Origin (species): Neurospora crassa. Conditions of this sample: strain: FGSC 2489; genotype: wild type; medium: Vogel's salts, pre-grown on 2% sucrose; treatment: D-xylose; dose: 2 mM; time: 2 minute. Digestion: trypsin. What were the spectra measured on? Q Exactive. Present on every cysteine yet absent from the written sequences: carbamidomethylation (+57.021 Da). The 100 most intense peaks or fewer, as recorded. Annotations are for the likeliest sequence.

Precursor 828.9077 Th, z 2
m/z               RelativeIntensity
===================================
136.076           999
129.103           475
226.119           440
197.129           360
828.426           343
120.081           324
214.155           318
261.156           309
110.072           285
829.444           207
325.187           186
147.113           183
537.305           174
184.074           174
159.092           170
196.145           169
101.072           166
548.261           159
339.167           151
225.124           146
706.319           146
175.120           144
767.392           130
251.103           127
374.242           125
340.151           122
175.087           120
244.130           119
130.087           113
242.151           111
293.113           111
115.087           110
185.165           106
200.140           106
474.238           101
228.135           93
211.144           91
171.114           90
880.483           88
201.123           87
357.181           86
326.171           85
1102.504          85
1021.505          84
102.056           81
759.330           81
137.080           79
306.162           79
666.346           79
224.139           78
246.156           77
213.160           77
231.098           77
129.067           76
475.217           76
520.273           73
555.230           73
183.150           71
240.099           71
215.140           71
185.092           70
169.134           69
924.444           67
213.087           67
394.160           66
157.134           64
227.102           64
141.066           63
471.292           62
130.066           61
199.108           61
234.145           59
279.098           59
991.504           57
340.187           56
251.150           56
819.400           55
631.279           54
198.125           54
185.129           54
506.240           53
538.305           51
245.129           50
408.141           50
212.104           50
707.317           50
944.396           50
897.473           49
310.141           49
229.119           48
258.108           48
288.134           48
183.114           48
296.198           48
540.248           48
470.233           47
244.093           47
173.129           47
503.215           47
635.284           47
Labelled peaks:
147.113 → y1 +K
261.156 → y2 +N
374.242 → y3 +L
537.305 → y4 +Y
666.346 → y5 +E
767.392 → y6 +T
880.483 → y7 +L
242.151 → b2 +QL
357.181 → b3 +D
129.103 → y1-H2O
130.087 → y1-NH3
244.130 → y2-NH3
520.273 → y4-NH3
991.504 → y8-NH3
224.139 → b2-H2O
225.124 → b2-NH3
339.167 → b3-H2O
340.151 → b3-NH3
503.215 → b4-NH3
631.279 → b5-H2O
759.330 → b6-H2O
1102.504 → b9-H2O
101.072 → a1
214.155 → a2
394.160 → int. TEY
408.141 → int. DYE
102.056 → E immonium
136.076 → Y immonium
137.080 → Y immonium 13C
538.305 → y4 13C
Best hit: QLDYEQLTEYLNK
Posterior probability: 0.99
Chemical formula: C74H113N17O26
Precursor error: -2.1 ppm
Intensity explained: 40%
Backbone bonds with an ion: 9 of 12
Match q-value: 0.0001
Organism: Neurospora crassa
Neutral mass: 1655.801 Da